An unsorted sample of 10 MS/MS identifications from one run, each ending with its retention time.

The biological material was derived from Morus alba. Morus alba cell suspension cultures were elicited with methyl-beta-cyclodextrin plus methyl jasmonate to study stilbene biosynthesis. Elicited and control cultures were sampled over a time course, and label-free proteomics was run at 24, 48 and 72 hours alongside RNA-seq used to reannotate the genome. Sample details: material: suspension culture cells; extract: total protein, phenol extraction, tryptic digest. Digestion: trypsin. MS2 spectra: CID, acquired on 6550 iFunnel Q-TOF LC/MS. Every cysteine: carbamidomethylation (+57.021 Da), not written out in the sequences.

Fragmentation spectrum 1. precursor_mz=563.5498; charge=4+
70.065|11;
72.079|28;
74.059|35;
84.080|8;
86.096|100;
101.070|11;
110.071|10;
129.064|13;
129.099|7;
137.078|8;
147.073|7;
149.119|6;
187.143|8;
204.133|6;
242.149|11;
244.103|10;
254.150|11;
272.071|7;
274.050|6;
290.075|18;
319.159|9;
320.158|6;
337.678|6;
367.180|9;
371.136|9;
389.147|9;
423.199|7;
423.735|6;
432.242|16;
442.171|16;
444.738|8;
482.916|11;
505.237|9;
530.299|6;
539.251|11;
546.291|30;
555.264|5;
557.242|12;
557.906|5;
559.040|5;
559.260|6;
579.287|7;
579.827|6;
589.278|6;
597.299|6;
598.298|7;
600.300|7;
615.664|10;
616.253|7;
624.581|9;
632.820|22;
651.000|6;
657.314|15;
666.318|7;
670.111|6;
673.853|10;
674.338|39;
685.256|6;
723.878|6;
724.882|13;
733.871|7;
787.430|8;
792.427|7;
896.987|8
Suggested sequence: ECVALLLEHGAAVTLQNLDGK [high, 99%]
Annotation:
mz,ion
72.079,imm. V
74.059,y1^2
84.080,imm. K-NH3
86.096,imm. L/I
101.070,imm. Q
110.071,imm. H
129.064,int GA
204.133,y2
242.149,int LQ
272.071,b2-H2O
290.075,b2
319.159,y3
337.678,y6^2
371.136,b3-H2O
389.147,b3
432.242,y4
442.171,b4-H2O
444.738,y8^2
546.291,y5
555.264,b5-H2O
559.040,parent-H2O^4
597.299,b11^2
632.820,b12^2
657.314,y6-NH3
674.338,y6
723.878,b14-H2O^2
787.430,y7
Retention time: 90.2 min

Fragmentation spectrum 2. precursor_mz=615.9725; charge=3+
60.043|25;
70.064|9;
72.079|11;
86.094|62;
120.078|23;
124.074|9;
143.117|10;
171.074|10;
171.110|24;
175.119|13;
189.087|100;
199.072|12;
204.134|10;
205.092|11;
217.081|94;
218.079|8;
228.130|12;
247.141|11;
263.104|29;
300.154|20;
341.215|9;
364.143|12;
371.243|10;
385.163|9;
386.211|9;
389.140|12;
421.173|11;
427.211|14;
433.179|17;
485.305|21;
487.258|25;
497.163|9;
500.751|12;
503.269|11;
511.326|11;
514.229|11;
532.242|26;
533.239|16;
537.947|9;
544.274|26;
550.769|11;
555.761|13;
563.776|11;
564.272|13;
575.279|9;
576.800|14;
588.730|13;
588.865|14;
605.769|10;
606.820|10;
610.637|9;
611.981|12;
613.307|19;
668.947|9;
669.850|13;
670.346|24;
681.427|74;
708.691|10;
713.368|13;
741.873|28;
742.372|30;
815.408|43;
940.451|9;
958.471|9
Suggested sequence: SEFGSIVWSNAEHQVR [fairly high, 90%]
Annotation:
mz,ion
60.043,a1
72.079,imm. V
86.094,imm. L/I
120.078,imm. F
175.119,y1
189.087,a2
199.072,b2-H2O
217.081,b2
421.173,b4
427.211,y7^2
563.776,y9^2
613.307,y10^2
669.850,y11^2
713.368,y12^2
741.873,y13^2
742.372,y13^2 M+1
815.408,y14^2
940.451,y8
Retention time: 57.4 min

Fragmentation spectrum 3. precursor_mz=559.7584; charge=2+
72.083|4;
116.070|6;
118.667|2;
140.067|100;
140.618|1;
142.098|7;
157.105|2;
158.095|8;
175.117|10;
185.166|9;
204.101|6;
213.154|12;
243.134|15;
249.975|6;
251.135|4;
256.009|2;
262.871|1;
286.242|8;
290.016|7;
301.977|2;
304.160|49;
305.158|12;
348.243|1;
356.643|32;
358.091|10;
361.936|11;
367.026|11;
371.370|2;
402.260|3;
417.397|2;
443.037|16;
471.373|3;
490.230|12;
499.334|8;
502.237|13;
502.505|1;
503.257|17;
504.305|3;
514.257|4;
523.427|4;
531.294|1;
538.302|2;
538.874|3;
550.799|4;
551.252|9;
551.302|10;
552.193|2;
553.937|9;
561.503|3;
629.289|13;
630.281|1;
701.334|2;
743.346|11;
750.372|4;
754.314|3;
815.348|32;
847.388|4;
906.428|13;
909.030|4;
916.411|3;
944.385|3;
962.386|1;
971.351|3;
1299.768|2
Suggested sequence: DRLEDADER [high, 98%]
Annotation:
mz,ion
158.095,y1-NH3
175.117,y1
304.160,y2
490.230,y4
502.237,y8^2
514.257,b4
551.252,parent-NH3^2
629.289,b5
815.348,b7
847.388,y7
944.385,b8
Retention time: 8.8 min

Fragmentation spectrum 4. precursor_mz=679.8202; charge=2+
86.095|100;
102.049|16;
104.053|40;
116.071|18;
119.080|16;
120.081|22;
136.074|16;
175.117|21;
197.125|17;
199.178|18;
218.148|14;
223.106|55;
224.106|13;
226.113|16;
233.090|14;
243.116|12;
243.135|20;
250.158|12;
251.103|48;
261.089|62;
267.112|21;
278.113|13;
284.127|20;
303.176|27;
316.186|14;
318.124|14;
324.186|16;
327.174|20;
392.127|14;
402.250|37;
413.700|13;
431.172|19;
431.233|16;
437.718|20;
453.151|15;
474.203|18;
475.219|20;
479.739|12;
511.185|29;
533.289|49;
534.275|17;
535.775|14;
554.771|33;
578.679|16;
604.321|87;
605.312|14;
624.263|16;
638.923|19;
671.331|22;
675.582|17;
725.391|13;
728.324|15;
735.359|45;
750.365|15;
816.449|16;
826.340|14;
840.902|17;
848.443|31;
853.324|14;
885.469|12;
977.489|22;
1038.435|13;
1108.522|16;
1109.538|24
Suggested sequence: SYMEIMAMVQR [high, 99%]
Annotation:
mz,ion
86.095,imm. L/I
104.053,imm. M
136.074,imm. Y
175.117,y1
223.106,a2
233.090,b2-H2O
251.103,b2
261.089,int ME
303.176,y2
402.250,y3
511.185,b4
533.289,y4
554.771,y9^2
604.321,y5
624.263,b5
735.359,y6
826.340,b7
848.443,y7
977.489,y8
1038.435,b9-H2O
1108.522,y9
Retention time: 71.0 min

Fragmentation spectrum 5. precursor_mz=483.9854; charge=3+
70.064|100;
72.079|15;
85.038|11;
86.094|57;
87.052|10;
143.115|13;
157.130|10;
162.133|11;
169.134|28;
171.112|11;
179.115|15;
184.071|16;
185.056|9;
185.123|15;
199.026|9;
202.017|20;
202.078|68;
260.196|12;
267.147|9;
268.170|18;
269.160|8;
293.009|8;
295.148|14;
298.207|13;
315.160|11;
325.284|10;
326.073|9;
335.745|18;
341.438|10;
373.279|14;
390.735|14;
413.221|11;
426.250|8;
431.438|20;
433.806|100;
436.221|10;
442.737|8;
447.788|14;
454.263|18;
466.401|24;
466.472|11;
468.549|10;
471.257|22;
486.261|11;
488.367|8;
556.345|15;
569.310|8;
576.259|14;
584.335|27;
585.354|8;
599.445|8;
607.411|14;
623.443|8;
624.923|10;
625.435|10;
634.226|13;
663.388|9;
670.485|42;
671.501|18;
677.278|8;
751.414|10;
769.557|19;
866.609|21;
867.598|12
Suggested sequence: SNIVGLPVALLLLK [high, 99%]
Annotation:
mz,ion
70.064,imm. P
72.079,imm. V
86.094,imm. L/I
171.112,int GL
184.071,b2-H2O
185.056,b2-NH3
202.078,b2
260.196,y2
335.745,y6^2
373.279,y3
433.806,y8^2
471.257,b5
556.345,a6
584.335,b6
599.445,y5
607.411,int PVALLL
663.388,b7-H2O
670.485,y6
769.557,y7
866.609,y8
Retention time: 109.9 min

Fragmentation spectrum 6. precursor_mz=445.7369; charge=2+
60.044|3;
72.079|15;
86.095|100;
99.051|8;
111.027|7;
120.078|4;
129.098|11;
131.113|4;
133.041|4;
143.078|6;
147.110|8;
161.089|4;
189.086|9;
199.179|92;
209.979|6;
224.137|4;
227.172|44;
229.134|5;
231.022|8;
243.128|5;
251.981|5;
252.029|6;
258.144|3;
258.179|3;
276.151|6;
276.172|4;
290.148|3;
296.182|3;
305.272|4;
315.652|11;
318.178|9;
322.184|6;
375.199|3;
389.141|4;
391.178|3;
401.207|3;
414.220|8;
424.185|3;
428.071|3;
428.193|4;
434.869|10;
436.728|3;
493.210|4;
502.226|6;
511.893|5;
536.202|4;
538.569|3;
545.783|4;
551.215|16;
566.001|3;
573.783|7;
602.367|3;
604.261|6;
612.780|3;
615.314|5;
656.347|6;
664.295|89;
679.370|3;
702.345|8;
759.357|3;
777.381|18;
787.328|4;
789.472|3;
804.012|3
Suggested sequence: IIICDEK [fairly high, 95%]
Annotation:
mz,ion
86.095,imm. L/I
133.041,imm. C(cam)
147.110,y1
199.179,a2
227.172,b2
258.144,y2-H2O
276.151,y2
391.178,y3
436.728,parent-H2O^2
502.226,int IICD
551.215,y4
615.314,b5
664.295,y5
759.357,y6-H2O
777.381,y6
Retention time: 24.4 min

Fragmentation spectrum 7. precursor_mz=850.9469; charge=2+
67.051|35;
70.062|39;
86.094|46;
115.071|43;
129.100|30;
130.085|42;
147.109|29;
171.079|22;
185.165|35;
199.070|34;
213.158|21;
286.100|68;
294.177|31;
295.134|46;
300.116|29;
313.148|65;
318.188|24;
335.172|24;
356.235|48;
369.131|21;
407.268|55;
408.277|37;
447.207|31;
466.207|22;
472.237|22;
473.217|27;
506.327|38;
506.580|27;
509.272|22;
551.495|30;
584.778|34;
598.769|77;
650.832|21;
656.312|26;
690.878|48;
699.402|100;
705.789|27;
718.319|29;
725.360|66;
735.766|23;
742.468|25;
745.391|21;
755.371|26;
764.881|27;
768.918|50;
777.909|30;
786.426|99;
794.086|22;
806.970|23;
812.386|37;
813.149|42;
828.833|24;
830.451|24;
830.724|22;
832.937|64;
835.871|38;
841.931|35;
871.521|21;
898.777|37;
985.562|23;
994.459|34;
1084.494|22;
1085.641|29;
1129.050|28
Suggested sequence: [+42.0106]-SSSPSQTIEHVVLFK [high, 99%]
Annotation:
mz,ion
70.062,imm. P
86.094,imm. L/I
130.085,y1-NH3
199.070,b2-H2O
286.100,b3-H2O
294.177,y2
407.268,y3
506.327,y4
690.878,y12-NH3^2
699.402,y12^2
742.468,y6
777.909,y14-NH3^2
786.426,y14^2
812.386,b8-H2O
841.931,parent-H2O^2
871.521,y7
1085.641,y9
Retention time: 72.6 min

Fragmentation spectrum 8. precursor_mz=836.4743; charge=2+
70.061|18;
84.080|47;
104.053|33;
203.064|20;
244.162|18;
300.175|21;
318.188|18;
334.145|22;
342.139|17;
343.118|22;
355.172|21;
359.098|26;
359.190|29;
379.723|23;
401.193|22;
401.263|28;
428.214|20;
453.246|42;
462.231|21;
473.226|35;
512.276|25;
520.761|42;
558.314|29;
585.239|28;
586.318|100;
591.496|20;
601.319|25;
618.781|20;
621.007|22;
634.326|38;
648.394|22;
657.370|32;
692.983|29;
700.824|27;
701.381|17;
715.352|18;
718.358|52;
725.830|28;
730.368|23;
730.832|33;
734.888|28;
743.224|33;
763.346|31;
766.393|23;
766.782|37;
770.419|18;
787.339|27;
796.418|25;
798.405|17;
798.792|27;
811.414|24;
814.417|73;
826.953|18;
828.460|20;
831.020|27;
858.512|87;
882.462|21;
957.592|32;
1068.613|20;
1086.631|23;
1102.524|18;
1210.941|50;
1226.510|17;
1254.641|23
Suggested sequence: TGISNIEVPITFRPK [high, 99%]
Annotation:
mz,ion
84.080,imm. K-NH3
244.162,y2
359.190,b4
473.226,b5
586.318,b6
648.394,y5
657.370,y11^2
715.352,b7
796.418,b8-H2O
814.417,b8
858.512,y7
957.592,y8
1068.613,y9-H2O
1086.631,y9
1254.641,b12-H2O
Retention time: 67.3 min

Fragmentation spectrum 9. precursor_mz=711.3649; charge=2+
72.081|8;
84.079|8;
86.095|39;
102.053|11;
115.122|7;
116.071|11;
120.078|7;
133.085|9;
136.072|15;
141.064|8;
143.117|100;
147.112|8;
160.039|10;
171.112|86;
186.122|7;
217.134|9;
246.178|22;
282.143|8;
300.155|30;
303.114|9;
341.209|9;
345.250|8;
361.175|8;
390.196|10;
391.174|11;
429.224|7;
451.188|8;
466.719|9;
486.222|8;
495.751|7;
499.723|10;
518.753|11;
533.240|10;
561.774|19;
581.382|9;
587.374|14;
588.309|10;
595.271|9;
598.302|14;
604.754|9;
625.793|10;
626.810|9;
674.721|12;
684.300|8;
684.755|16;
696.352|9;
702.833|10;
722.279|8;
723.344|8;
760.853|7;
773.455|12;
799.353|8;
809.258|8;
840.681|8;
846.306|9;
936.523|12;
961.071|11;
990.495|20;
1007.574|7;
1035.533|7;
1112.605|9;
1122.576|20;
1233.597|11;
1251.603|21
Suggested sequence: GIEDAYWELVVK [fairly high, 90%]
Annotation:
mz,ion
72.081,imm. V
86.095,imm. L/I
102.053,imm. E
143.117,a2
147.112,y1
171.112,b2
246.178,y2
282.143,b3-H2O
300.155,b3
345.250,y3
486.222,b5
587.374,y5
773.455,y6
936.523,y7
1007.574,y8
1122.576,y9
1233.597,y10-H2O
1251.603,y10
Retention time: 78.9 min

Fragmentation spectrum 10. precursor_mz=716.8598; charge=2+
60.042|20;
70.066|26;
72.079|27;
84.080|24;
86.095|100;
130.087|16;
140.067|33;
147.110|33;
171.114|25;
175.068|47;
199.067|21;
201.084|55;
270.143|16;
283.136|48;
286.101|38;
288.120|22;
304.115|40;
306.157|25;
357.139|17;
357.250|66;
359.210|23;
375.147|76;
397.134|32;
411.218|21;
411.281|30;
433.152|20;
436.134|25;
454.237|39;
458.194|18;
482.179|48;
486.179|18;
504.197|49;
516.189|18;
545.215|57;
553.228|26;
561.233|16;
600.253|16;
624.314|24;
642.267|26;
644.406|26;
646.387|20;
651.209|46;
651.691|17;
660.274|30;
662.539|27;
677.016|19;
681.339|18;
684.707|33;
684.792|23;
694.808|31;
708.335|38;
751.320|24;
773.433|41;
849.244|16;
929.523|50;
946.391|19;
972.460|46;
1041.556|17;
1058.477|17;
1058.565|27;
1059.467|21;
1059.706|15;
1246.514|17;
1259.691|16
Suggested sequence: SSEAEGVESSLPLK [high, 99%]
Annotation:
mz,ion
70.066,imm. P
72.079,imm. V
84.080,imm. K-NH3
86.095,imm. L/I
130.087,y1-NH3
147.110,y1
175.068,b2
201.084,int EA
286.101,b3-H2O
304.115,b3
357.139,b4-H2O
357.250,y3
375.147,b4
486.179,b5-H2O
504.197,b5
642.267,b7-H2O
644.406,y6
660.274,b7
708.335,parent-NH3^2
773.433,y7
929.523,y9
1041.556,y10-NH3
1058.477,b11-H2O
1058.565,y10
Retention time: 46.2 min